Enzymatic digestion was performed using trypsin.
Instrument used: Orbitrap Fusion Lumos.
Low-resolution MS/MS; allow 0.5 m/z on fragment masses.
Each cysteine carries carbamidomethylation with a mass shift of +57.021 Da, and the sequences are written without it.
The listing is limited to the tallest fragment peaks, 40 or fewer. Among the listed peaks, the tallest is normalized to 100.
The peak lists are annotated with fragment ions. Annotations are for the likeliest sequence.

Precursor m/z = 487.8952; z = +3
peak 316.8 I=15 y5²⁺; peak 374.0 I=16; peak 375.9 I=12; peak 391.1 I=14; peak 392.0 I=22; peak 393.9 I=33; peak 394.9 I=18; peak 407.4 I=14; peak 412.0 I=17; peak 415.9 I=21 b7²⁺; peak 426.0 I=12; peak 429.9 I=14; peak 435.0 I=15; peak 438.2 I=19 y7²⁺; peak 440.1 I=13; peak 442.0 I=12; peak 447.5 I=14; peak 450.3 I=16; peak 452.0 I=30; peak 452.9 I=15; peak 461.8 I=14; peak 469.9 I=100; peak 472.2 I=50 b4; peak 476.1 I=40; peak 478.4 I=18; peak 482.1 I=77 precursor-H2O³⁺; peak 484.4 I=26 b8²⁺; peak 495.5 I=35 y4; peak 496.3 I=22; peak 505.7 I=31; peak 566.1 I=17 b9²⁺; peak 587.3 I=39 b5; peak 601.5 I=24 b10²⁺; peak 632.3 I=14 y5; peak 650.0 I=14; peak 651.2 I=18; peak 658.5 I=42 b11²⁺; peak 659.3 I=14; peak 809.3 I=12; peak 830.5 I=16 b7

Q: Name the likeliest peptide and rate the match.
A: READDKDHYANK, probability 99%

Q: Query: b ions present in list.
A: b4, b5, b7, b8, b9, b10 and b11.

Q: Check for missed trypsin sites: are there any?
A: missed=2; after R1 and K6.

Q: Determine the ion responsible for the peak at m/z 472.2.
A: You are looking at b4 at m/z 472.2, which corresponds to the first 4 residues (READ), charge 1+.